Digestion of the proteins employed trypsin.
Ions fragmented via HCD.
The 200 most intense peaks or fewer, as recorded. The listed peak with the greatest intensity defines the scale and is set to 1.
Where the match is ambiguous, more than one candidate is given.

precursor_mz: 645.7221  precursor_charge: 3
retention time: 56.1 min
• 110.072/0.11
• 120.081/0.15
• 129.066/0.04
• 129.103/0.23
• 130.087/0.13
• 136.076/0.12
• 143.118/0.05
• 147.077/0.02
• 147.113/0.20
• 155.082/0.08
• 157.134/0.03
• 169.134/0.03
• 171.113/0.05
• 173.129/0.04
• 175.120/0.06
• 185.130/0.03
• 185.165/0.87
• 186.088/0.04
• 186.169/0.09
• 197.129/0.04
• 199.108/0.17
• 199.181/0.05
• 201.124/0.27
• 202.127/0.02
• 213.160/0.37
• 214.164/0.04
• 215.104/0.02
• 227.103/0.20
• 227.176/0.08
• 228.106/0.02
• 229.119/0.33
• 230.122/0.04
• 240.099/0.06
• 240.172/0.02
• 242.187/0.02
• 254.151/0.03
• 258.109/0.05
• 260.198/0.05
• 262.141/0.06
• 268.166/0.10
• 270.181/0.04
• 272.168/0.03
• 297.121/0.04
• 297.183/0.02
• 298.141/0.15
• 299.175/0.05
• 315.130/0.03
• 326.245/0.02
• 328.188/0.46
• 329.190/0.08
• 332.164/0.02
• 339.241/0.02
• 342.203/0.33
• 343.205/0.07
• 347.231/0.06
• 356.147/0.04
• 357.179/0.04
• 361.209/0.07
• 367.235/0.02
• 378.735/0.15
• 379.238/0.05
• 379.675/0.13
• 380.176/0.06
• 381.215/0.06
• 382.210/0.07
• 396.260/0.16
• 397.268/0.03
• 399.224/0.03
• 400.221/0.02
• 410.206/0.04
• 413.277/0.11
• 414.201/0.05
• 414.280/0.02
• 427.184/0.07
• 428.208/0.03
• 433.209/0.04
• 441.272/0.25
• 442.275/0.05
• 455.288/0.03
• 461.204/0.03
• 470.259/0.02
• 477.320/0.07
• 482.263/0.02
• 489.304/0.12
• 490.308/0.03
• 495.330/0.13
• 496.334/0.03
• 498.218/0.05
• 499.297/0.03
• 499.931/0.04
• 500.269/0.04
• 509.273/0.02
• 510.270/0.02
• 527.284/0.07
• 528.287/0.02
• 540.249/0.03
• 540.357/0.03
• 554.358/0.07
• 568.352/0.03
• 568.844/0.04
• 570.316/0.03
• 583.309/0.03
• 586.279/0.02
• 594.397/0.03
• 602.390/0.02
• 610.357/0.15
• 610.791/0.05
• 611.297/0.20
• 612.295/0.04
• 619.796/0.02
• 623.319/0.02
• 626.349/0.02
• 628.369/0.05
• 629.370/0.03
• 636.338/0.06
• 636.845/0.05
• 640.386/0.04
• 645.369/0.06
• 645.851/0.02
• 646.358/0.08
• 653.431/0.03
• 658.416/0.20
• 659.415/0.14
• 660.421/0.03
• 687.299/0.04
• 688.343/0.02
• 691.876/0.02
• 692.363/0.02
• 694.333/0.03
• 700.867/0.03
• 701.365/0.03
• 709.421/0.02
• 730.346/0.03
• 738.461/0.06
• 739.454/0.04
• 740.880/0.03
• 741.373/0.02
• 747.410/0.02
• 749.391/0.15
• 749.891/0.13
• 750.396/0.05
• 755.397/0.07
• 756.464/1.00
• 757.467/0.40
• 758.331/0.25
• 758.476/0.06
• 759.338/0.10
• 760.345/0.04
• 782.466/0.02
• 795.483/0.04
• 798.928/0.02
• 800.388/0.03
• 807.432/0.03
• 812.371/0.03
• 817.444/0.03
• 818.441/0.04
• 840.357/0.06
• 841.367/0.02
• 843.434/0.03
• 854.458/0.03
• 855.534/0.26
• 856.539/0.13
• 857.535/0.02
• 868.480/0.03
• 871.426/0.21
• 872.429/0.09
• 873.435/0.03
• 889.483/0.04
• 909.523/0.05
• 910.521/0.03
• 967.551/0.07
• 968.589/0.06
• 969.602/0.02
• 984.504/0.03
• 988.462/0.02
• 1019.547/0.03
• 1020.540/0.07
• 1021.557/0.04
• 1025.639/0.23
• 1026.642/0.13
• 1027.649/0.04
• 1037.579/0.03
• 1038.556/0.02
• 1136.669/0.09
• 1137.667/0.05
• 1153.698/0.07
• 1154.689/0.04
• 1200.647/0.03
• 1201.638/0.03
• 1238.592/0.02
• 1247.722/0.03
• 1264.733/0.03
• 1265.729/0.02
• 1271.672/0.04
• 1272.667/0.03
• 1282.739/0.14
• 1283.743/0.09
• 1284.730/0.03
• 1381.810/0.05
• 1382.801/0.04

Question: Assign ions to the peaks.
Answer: 147.113 = y1, 262.141 = y2, 361.209 = y3, 489.304 = y4, 602.390 = y5, 756.464 = y7, 378.735 = y7++, 855.534 = y8, 1025.639 = y10, 1153.698 = y11, 1282.739 = y12, 1381.810 = y13, 213.160 = b2, 328.188 = b3, 441.272 = b4, 554.358 = b5, 653.431 = b6, 782.466 = b7, 967.551 = b9, 129.103 = y1-H2O, 130.087 = y1-NH3, 1136.669 = y11-NH3, 568.352 = y11-H2O++, 568.844 = y11-NH3++, 1264.733 = y12-H2O, 795.483 = y15-H2O++, 185.165 = a2, 413.277 = a4, 143.118 = internal-GI-CO, 155.082 = internal-PG, 169.134 = internal-VP-CO, 171.113 = internal-GI, 186.088 = internal-QG, 197.129 = internal-VP, 199.181 = internal-IL-CO, 201.124 = internal-DI-CO, 215.104 = internal-VD, 227.176 = internal-IL, 229.119 = internal-DI, 240.099 = internal-EQ-H2O, 242.187 = internal-IK, 254.151 = internal-VPG, 258.109 = internal-EQ, 268.166 = internal-PGI, 270.181 = internal-GIV, 297.121 = internal-EQG-H2O, 299.175 = internal-QGI, 315.130 = internal-EQG, 326.245 = internal-ILV, 342.203 = internal-DIL, 357.179 = internal-VEQ, 367.235 = internal-GIVP, 396.260 = internal-PGIK, 414.201 = internal-VEQG, 455.288 = internal-ILVE, 470.259 = internal-LVEQ, 495.330 = internal-PGIKV, 610.357 = internal-PGIKVD, 186.169 = a2 isotope, 202.127 = internal-DI-CO isotope, 214.164 = b2 isotope, 230.122 = internal-DI isotope, 329.190 = b3 isotope, 343.205 = internal-DIL isotope, 379.238 = y7++ isotope, 397.268 = internal-PGIK isotope, 414.280 = a4 isotope, 442.275 = b4 isotope, 490.308 = y4 isotope, 496.334 = internal-PGIKV isotope, 757.467 = y7 isotope, 758.476 = y7 2nd isotope, 856.539 = y8 isotope, 857.535 = y8 2nd isotope, 1026.642 = y10 isotope, 1027.649 = y10 2nd isotope, 1137.667 = y11-NH3 isotope, 1265.729 = y12-H2O isotope, 1283.743 = y12 isotope

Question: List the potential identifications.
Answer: IVDILVEQGIVPGIKVDK (confidence 99%)
Likely interfering peptide: APEEALM(ox)ILVPEAYQNHPTLSIK, 4+, precursor 645.84. Ions: 260.198 = y2, 298.141 = b3, 347.231 = y3, 427.184 = b4, 498.218 = b5, 658.416 = y6, 871.426 = b8, 909.523 = y8, 984.504 = b9, 1037.579 = y9, 1200.647 = y10, 1271.672 = y11